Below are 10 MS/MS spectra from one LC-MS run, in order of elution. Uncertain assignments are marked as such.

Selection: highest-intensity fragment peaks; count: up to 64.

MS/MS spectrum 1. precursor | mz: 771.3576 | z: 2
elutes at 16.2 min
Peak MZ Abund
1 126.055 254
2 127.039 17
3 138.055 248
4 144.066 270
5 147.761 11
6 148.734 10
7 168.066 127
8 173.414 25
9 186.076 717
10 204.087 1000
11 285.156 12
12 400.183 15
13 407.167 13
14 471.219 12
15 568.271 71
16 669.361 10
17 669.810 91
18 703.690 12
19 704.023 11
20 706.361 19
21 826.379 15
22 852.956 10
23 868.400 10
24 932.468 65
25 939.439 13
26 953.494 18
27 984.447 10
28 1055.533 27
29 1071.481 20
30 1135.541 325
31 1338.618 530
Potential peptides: no peptide assigned

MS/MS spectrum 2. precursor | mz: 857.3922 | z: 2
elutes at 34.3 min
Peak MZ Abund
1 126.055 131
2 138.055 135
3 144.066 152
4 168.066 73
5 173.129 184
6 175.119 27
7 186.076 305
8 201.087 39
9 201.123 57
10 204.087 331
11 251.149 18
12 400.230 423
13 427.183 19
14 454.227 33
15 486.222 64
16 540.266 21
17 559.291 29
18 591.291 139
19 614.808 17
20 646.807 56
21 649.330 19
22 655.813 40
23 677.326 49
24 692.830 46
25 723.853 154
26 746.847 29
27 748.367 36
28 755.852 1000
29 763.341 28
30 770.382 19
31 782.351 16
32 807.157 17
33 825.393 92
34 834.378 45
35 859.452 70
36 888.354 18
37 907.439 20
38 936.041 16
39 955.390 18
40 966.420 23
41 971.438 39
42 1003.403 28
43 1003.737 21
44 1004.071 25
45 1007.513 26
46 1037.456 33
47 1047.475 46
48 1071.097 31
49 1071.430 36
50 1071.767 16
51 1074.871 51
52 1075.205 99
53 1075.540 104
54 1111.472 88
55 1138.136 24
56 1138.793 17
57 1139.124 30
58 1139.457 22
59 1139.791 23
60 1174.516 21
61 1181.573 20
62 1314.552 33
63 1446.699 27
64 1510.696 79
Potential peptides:
1. AEEPIHAT(+203.08)M(+15.99)DPQR (90%)
Modified residues: O-linked sugar of composition HexNAc1 on T8 and oxidation on M9 | Elemental formula: C70H112N20O28S | Precursor error: +1.3 ppm | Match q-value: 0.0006
Fragment matches:
y1 +R	175.12
y3 +PQ	400.23
y6 +TM(+15.99)D	763.34
y7 +A	834.38
y8 +H	971.44
y8^2+	486.22
y10 +PI	1181.57
y10^2+	591.29
y11^2+ +E	655.81
b2 +AE	201.09
b4 +EP	427.18
b5 +I	540.27
b6 +H	677.33
b7 +A	748.37
b10 +TM(+15.99)D	1111.47
y7-CH4SO	770.38
y8-CH4SO	907.44
y10-CH4SO^2+	559.29
y11-H2O^2+	646.81
b10-CH4SO	1047.48
a6	649.33
ox HexNAc fragment	138.06
ox HexNAc fragment	144.07
ox HexNAc-2H2O	168.07
ox HexNAc-H2O	186.08
ox HexNAc	204.09
Y0^2+	755.85
Y0	1510.70
parent-CH4SO^2+	825.39
internal-IH	251.15

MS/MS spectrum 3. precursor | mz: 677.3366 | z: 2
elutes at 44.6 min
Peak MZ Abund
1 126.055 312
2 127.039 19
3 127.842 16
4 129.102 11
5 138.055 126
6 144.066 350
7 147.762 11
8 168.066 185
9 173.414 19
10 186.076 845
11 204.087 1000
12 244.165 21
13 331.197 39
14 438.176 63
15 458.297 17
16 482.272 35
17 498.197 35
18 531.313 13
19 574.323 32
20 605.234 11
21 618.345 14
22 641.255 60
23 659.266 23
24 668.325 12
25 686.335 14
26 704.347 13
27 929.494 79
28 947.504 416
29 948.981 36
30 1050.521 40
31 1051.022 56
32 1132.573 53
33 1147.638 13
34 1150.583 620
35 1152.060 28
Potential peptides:
1. ESISSLSPK with O-linked sugar of composition HexNAc2 (+406.159 Da) (unlocalised) (90%)
Fragment matches:
y2 +PK	244.17
y3 +S	331.20
y5 +SL	531.31
y6 +S	618.35
b7	704.35
y1-H2O	129.10
b7-H2O	686.34
ox HexNAc fragment	138.06
ox HexNAc fragment	144.07
ox HexNAc-2H2O	168.07
ox HexNAc-H2O	186.08
ox HexNAc	204.09
Y0	947.50
Y1	1150.58

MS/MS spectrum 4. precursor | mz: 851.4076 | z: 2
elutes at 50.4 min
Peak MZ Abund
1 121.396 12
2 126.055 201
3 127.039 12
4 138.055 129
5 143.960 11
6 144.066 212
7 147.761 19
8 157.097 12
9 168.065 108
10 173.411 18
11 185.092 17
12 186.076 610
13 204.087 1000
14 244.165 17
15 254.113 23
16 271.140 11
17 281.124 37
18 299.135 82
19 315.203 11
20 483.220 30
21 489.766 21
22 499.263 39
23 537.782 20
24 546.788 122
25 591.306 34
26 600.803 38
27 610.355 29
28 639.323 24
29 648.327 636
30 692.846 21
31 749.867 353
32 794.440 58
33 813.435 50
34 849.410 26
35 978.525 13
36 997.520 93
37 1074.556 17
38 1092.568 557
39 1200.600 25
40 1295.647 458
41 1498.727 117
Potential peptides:
1. GGPSPSPPTAPK + O-linked sugar of composition HexNAc3 (+609.238 Da) (site open) (90%)
Fragment matches:
y2 +PK	244.17
y3 +A	315.20
y6 +PPT	610.36
y8 +PS	794.44
y10 +PS	978.53
y10^2+	489.77
b4	299.14
b6 +PS	483.22
b10	849.41
b4-H2O	281.12
a4	271.14
ox HexNAc fragment	138.06
ox HexNAc fragment	144.07
ox HexNAc-2H2O	168.07
ox HexNAc-H2O	186.08
ox HexNAc	204.09
Y0^2+	546.79
Y1^2+	648.33
Y0	1092.57
Y1	1295.65
internal-PS-CO	157.10
internal-PS	185.09

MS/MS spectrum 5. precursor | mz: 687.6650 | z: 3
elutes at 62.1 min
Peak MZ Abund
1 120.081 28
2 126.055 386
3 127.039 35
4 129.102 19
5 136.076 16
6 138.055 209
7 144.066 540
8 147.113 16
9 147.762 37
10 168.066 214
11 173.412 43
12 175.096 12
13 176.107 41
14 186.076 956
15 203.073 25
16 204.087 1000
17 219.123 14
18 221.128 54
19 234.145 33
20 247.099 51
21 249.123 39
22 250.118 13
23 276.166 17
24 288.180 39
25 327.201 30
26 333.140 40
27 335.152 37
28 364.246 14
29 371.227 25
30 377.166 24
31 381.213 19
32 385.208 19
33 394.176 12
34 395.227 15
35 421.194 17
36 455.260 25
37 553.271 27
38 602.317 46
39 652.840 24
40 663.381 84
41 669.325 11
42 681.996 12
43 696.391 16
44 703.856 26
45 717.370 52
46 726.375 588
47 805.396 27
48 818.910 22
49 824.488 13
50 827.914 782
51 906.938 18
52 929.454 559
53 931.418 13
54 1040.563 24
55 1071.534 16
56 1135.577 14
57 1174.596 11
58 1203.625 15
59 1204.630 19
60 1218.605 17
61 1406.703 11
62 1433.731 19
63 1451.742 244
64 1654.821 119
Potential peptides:
1. FTYSEKTTLFSK with O-linked sugar of composition HexNAc3 (+609.238 Da) (unlocalised) (90%)
Fragment matches:
y1 +K	147.11
y2 +S	234.15
y3 +F	381.21
y6 +TTL	696.39
y7 +K	824.49
y9 +SE	1040.56
y10 +Y	1203.63
y10^2+	602.32
y11^2+ +T	652.84
b2 +FT	249.12
b9	1071.53
b10 +F	1218.61
y1-H2O	129.10
b3-H2O	394.18
a2	221.13
ox HexNAc fragment	138.06
ox HexNAc fragment	144.07
ox HexNAc-2H2O	168.07
ox HexNAc-H2O	186.08
ox HexNAc	204.09
Y0^2+	726.38
Y1^2+	827.91
Y0	1451.74
Y1	1654.82
imm F	120.08
imm Y	136.08
y10 isotope	1204.63

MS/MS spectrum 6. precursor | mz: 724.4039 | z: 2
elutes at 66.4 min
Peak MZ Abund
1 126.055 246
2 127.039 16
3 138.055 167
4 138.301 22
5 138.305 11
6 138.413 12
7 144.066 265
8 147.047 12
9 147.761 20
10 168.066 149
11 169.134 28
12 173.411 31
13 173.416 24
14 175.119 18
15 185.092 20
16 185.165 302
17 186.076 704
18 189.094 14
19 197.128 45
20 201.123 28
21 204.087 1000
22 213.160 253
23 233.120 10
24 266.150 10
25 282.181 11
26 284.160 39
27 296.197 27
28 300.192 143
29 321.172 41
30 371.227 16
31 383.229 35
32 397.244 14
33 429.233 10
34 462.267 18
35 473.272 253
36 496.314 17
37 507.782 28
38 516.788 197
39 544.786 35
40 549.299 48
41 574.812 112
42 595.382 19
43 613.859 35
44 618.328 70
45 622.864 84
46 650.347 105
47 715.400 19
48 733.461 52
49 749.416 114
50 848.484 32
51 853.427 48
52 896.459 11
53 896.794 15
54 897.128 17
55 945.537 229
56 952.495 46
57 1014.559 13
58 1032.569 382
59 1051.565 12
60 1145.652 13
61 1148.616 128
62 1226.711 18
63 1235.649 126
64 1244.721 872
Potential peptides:
1. VISPVVTSSSIR with O-linked sugar of composition HexNAc1 (+203.079 Da) (unlocalised) (90%)
Fragment matches:
y1 +R	175.12
y4 +SSI	462.27
y5 +S	549.30
y6 +T	650.35
y7 +V	749.42
y8 +V	848.48
y9 +P	945.54
y9^2+	473.27
y10 +S	1032.57
y10^2+	516.79
y11 +I	1145.65
b2 +VI	213.16
b3 +S	300.19
b4 +P	397.24
b5 +V	496.31
b6 +V	595.38
y10-H2O	1014.56
y10-H2O^2+	507.78
b3-H2O	282.18
a2	185.17
ox HexNAc fragment	138.06
ox HexNAc fragment	144.07
ox HexNAc-2H2O	168.07
ox HexNAc-H2O	186.08
ox HexNAc	204.09
Y0^2+	622.86
Y0	1244.72
internal-PV-CO	169.13
internal-SP	185.09
internal-PV	197.13
internal-IS	201.12
internal-SPV-H2O	266.15
internal-SPV	284.16
internal-PVV	296.20
internal-SPVV	383.23

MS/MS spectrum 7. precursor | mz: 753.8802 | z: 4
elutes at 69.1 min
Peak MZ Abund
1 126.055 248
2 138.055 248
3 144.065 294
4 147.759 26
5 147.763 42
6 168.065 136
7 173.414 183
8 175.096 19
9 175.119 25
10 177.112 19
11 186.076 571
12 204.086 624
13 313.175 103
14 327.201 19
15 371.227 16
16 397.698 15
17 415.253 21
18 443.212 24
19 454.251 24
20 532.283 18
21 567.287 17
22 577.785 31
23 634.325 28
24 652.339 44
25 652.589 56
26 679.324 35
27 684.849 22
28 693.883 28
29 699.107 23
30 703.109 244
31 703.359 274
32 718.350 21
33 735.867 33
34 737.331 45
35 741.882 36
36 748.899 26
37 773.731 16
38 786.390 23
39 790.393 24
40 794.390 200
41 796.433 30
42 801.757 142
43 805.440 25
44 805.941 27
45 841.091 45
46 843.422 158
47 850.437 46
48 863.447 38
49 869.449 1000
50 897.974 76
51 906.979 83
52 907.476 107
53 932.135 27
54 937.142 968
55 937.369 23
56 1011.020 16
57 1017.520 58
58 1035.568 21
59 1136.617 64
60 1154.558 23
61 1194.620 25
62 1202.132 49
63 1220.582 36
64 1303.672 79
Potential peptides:
1. LTRTDGIMEHITKIPNEAAHR + O-linked sugar of composition HexNAc3 (+609.238 Da) (site open) (90%)
Fragment matches:
y1 +R	175.12
y4 +AAH	454.25
y7 +PNE	794.39
y7^2+	397.70
y8 +I	907.48
y9 +K	1035.57
y10 +T	1136.62
y12^2+ +HI	693.88
b10	1154.56
b10^2+	577.79
b11^2+ +I	634.33
b12^2+ +T	684.85
b13^2+ +K	748.90
b14^2+ +I	805.44
b18^2+	1011.02
y6-H2O	679.32
b14-H2O^2+	796.43
ox HexNAc fragment	138.06
ox HexNAc fragment	144.07
ox HexNAc-2H2O	168.07
ox HexNAc-H2O	186.08
ox HexNAc	204.09
Y1^4+	652.34
Y0^3+	801.76
Y1^3+	869.45
Y0^2+	1202.13
Y1^2+	1303.67
Y1^4+ isotope	652.59
b14^2+ isotope	805.94

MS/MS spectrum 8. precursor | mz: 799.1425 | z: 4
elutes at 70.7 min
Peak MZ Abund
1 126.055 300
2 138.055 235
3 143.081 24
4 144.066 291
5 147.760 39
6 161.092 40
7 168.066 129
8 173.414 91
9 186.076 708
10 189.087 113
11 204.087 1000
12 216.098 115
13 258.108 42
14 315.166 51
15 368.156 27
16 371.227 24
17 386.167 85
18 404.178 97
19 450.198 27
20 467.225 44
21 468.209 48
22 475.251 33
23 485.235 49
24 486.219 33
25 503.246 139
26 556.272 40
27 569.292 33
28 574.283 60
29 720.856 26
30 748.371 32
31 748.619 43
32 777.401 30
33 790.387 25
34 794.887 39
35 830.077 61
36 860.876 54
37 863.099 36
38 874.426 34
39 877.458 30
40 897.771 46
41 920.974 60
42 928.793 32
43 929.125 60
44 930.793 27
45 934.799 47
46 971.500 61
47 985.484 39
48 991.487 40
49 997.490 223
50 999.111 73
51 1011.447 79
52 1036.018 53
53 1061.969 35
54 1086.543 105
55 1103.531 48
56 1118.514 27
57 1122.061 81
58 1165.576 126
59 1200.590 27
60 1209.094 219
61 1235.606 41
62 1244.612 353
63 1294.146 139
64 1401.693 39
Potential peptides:
1. STSQVASSATETSTVITHVSSGDATTHVTK, carrying O-linked sugar of composition HexNAc1 (+203.079 Da) at an undetermined site (90%)
Fragment matches:
y11	1103.53
y14^2+ +THV	720.86
y15^2+ +I	777.40
y17^2+ +TV	877.46
y18^2+ +S	920.97
y19^2+ +T	971.50
y20^2+ +E	1036.02
y21^2+ +T	1086.54
y22^2+ +A	1122.06
y22^3+	748.37
y23^2+ +S	1165.58
y24^2+ +S	1209.09
y25^2+ +A	1244.61
y25^3+	830.08
y26^2+ +V	1294.15
y26^3+	863.10
y28^2+ +SQ	1401.69
y28^3+	934.80
b2 +ST	189.09
b4 +SQ	404.18
b5 +V	503.25
b6 +A	574.28
y24-NH3^2+	1200.59
y25-H2O^2+	1235.61
b3-H2O	258.11
b4-H2O	386.17
b5-H2O	485.24
b5-NH3	486.22
b6-H2O	556.27
a2	161.09
a5	475.25
ox HexNAc fragment	138.06
ox HexNAc fragment	144.07
ox HexNAc-2H2O	168.07
ox HexNAc-H2O	186.08
ox HexNAc	204.09
Y0^3+	997.49
internal-SQ	216.10
internal-SQV	315.17

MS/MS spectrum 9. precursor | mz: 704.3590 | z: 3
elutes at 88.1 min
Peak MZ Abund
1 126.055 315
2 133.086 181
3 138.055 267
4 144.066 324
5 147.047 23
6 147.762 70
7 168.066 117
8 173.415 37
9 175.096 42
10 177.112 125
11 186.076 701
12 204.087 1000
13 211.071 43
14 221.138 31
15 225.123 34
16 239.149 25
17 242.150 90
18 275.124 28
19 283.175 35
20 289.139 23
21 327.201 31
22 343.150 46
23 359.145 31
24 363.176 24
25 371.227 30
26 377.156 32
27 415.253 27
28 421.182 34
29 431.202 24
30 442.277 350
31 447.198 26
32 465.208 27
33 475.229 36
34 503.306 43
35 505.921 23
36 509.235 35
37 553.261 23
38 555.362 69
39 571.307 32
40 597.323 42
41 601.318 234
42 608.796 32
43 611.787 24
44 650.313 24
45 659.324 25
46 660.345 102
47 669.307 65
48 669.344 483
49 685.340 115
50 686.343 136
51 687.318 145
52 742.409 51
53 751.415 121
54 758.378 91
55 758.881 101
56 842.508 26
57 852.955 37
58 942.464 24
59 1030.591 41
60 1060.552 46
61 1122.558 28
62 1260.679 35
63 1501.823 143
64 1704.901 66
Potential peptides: no peptide assigned

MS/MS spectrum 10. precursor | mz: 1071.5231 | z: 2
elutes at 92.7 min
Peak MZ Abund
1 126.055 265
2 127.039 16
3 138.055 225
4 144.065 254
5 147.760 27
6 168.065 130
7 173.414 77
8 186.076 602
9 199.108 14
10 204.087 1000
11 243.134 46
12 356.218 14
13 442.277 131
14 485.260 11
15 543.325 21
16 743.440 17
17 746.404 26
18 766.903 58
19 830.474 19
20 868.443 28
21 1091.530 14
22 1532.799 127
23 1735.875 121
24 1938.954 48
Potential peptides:
1. IEIESMSSLTPGLR with O-linked sugar of composition HexNAc3 (+609.238 Da); the site is not settled (90%)
Fragment matches:
y4	442.28
y5 +T	543.33
y7 +SL	743.44
y8 +S	830.47
b2 +IE	243.13
b3 +I	356.22
b4 +E	485.26
b10	1091.53
ox HexNAc fragment	138.06
ox HexNAc fragment	144.07
ox HexNAc-2H2O	168.07
ox HexNAc-H2O	186.08
ox HexNAc	204.09
Y0^2+	766.90
Y1^2+	868.44
Y0	1532.80
Y1	1735.88
internal-TP	199.11

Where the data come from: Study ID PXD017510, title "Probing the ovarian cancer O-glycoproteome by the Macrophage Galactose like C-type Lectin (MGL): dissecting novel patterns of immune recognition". The sample material stems from Homo sapiens. The study probes the ovarian cancer O-glycoproteome for Tn-carrying glycopeptides that bind the dendritic cell lectin MGL, using lectin weak affinity chromatography with MGL or VVA on glycoengineered ovarian cancer cells (COSMC knockout SimpleCells) and tumor tissues. These runs are VVA-enriched glycopeptides from total cell lysate or secretome of two ovarian cancer cell lines. Cell lysate or neuraminidase-treated conditioned medium digested with trypsin, C18 cleanup, neuraminidase, VVA lectin weak affinity chromatography enrichment of Tn glycopeptides, StageTip desalting; nanoLC Orbitrap Fusion with top-5 HCD and ETD fragmentation. Sample details: strain: OVCAR-3; material: total cell lysate; genotype: COSMC knockout (SimpleCell); medium: RPMI 1640 with 10% fetal calf serum; health: ovarian cancer; extract: VVA lectin weak affinity chromatography Tn-glycopeptide enrichment. Peptides were generated by digestion with trypsin. Which instrument and fragmentation? Orbitrap Fusion and HCD.